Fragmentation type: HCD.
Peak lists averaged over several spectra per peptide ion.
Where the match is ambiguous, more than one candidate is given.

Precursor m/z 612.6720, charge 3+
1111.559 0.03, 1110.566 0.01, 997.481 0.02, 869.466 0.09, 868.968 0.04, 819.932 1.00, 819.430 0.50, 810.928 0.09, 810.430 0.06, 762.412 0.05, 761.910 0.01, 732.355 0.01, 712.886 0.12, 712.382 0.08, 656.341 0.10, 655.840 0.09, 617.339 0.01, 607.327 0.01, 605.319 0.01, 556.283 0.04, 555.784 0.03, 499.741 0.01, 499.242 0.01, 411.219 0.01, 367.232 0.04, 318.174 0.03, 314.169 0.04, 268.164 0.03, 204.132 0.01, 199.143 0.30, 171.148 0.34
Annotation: 204.132 = y2 +GK | 318.174 = y3 +N | 617.339 = y5 +WL | 732.355 = y6 +D | 997.481 = y8 +HQ | 499.242 = y8^2 | 1110.566 = y9 +L | 555.784 = y9^2 | 605.319 = y10^2 +V | 655.840 = y11^2 +T | 712.382 = y12^2 +L | 761.910 = y13^2 +V | 819.430 = y14^2 +S[Formyl] | 868.968 = y15^2 +V | 199.143 = b2 +VV | 314.169 = b3 +S[Formyl] | 810.430 = y14-H2O^2 | 171.148 = a2 | 499.741 = y8^2+i | 656.341 = y11^2+i | 712.886 = y12^2+i | 810.928 = y14-H2O^2+i
First choice: VVS[Formyl]VLTVLHQDWLNGK [very high, 99%]
Molecular formula: C84H134N22O24
Order not shown by the fragments: H9-Q10, W12-L13, G15-K16